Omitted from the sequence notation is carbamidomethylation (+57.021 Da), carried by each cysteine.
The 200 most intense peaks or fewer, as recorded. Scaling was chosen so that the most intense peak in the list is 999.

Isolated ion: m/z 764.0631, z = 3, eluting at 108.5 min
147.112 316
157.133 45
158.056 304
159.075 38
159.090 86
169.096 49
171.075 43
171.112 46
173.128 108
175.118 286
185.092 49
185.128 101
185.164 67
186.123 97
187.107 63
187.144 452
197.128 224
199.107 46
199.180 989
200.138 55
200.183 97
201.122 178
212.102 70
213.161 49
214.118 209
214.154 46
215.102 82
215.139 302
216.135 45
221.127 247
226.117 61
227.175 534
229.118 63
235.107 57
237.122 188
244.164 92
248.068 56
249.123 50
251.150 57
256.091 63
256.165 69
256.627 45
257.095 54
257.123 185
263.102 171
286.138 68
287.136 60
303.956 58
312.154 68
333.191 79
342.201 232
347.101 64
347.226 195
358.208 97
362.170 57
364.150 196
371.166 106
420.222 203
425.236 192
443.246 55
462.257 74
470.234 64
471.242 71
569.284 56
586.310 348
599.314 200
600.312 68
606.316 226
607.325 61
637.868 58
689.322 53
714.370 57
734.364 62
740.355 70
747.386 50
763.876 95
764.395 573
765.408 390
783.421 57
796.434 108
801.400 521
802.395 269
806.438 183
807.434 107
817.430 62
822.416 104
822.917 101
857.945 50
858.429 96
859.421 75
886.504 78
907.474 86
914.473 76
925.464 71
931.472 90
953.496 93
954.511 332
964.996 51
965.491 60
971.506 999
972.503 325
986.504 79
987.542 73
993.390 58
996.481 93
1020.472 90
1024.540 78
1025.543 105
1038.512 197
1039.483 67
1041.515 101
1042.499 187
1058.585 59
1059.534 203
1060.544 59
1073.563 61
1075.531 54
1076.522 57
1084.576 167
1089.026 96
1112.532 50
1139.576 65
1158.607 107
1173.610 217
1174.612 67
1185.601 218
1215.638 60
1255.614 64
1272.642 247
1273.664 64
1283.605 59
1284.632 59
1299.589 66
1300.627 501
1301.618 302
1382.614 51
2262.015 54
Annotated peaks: 147.112 is y1+ +K, 347.226 is y3+ +SL, 462.257 is y4+ +D, 599.314 is y5+ +H, 1075.531 is y9+, 822.416 is y14++, 857.945 is y15++ +A, 907.474 is y16++ +V, 964.996 is y17++ +D, 1038.512 is y18++ +F, 1089.026 is y19++ +T, 215.139 is b2+ +IT, 987.542 is b9+, 1215.638 is b11+ +LD, 197.128 is b2-H2O+, 187.144 is a2+, 600.312 is y5+ iso1, 822.917 is y14++ iso1, 965.491 is y17++ iso1
Interpretation: ITFDVAPSRLDFTVEHDSLK (almost certain, 99%)
PTMs: none
Molecular formula: C103H160N26O33
Calculated monoisotopic mass: 2289.1641 Da
Cleavages seen: 12 of 19
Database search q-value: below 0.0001
Order not fixed by the main ion series: P7-R9, L10-D11, F12-E15, S18-L19

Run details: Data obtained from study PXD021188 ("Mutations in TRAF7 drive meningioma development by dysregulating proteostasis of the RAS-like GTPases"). The specimen is from Homo sapiens. Sample details: material: primary meningeal cells; extract: tryptic digest, total proteome. Digestion of the proteins employed trypsin. Mass spectrometer used: Q Exactive HF.